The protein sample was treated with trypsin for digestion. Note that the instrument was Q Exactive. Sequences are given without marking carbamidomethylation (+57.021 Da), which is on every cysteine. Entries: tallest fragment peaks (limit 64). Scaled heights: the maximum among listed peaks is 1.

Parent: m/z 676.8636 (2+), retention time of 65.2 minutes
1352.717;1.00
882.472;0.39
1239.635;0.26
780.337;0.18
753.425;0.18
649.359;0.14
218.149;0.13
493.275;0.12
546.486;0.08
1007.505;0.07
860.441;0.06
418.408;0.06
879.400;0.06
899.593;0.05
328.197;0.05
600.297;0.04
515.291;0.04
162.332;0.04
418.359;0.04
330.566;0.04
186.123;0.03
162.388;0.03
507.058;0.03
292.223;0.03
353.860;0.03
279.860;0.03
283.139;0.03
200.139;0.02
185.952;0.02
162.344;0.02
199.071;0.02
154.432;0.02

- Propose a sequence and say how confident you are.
  LGDGKEFLFQAK, 0.99

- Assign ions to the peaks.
  200.139	y2-H2O+
218.149	y2+
328.197	y3-H2O+
493.275	y4+
600.297	b6+
753.425	y6+
860.441	b8+
882.472	y7+
1007.505	b9+
1239.635	y11+
1352.717	precursor+

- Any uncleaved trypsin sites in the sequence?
  The enzyme failed to cut after K5, giving a count of 1.

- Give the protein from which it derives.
  Spectrin beta chain (LOC113076851, A0A6P6N883, Carassius auratus), residues 2311 to 2322 (shared; other genes: 1).

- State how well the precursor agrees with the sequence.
  From the calculated m/z, 676.8641, an error of -0.7 ppm follows.